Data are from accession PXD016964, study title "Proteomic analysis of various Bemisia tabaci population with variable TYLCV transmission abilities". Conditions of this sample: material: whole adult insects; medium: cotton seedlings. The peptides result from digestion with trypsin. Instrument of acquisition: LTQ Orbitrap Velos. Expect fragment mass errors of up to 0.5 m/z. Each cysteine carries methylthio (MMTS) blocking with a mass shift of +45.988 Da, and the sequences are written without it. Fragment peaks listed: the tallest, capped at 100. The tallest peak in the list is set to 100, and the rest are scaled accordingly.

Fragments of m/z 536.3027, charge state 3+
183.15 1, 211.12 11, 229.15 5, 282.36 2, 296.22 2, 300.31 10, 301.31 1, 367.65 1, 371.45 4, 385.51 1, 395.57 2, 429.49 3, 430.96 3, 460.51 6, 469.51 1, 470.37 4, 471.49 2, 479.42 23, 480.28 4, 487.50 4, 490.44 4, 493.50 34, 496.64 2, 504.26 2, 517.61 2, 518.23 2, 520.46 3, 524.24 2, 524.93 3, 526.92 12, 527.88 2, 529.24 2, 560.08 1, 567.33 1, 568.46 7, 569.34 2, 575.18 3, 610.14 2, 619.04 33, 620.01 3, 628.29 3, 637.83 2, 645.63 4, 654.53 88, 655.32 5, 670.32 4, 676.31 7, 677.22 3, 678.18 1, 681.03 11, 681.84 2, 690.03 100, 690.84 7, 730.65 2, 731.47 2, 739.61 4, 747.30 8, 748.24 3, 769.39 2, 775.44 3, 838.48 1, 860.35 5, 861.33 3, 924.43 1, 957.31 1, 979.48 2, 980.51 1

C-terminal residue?
K = lysine.

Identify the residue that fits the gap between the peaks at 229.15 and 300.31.
The two peaks differ by 71.16; this matches alanine (A), residue mass 71.04.

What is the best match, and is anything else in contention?
1) (ac)-SVAATRPIVTVHGEK - very strong, 99%

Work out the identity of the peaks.
  470.37 y4
  670.32 y6
  769.39 y7
  490.44 y9 2+
  568.46 y10 2+
  619.04 y11 2+
  654.53 y12 2+
  690.03 y13 2+
  739.61 y14 2+
  493.50 y14 3+
  229.15 b2
  300.31 b3
  371.45 b4
  681.03 y13-H2O 2+
  211.12 b2-H2O
  471.49 y4 isotope

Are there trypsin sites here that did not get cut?
No.

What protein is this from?
Large ribosomal subunit protein uL4 C-terminal domain-containing protein (BEMITA_LOCUS12542, A0A9P0C6V3), residues 2 to 16.

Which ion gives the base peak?
m/z 690.03 is y13 2+: the last 13 residues (AATRPIVTVHGEK), charge 2+.

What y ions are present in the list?
y4, y6, y7, y9, y10, y11, y12, y13 and y14.